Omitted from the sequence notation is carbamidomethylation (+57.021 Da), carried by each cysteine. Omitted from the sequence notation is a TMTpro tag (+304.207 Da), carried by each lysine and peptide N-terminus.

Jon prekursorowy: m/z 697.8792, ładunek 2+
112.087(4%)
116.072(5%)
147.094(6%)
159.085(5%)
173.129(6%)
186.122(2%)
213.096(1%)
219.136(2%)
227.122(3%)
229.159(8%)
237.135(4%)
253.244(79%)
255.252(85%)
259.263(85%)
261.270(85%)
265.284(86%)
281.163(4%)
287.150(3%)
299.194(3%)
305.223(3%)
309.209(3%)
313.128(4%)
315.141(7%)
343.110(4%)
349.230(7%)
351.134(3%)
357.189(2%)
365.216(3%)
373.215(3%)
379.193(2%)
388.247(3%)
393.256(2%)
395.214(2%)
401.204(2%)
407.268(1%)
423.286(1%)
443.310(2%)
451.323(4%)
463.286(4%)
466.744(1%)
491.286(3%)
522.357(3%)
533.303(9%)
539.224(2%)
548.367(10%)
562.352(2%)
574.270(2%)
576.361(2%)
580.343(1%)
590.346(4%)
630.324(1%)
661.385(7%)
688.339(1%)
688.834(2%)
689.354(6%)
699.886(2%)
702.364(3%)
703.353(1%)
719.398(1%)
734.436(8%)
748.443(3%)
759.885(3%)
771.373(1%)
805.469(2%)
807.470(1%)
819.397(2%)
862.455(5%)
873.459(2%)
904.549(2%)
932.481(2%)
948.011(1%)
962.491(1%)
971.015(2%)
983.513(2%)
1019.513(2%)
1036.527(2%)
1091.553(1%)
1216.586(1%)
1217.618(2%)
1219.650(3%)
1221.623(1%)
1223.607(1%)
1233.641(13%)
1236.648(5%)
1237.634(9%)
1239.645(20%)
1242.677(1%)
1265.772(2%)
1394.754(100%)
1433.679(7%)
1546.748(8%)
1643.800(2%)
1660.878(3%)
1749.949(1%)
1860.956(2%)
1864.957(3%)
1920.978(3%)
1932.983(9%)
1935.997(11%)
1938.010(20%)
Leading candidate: ASLNGDSSIAR
P(correct): 90%
Mods: only the fixed ones
Chemical formula: C51[13C]7H100N16[15N]2O21
Precursor error: -3.4 ppm
Backbone bonds with an ion: 5 of 10
From protein: tRNA (32-2'-O)-methyltransferase regulator THADA (Thada, A0A9J7G4P3)
Protein positions: 411-421
Species: Cricetulus griseus
Order not shown by the fragments: N4-D6, I9-R11
Ion assignments:
112.087: R-NH3 immonium
401.204: y8-H2O^2
463.286: b2
466.744: y9^2
533.303: y5
548.367: a3
576.361: b3
630.324: y6-H2O
819.397: y8
862.455: b6
932.481: y9
1019.513: y10
1036.527: b8
1394.754: parent
Probable second peptide in the scan: GEVAPDAK, charge 2, m/z 697.91; its peaks: y1 451.323, y2 522.357, b3 590.346, b4 661.385, y4 734.436, b6 873.459, y6 904.549

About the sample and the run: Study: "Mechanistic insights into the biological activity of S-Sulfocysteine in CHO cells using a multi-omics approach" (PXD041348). The sample was obtained from Cricetulus griseus. Recorded for this sample: run type: fraction series; strain: CHO-K1 GS; material: cells; extract: tryptic peptides, high pH reversed-phase fraction; fraction: fraction 2. Digestion of the proteins employed trypsin. The mass spectrometer was timsTOF Pro.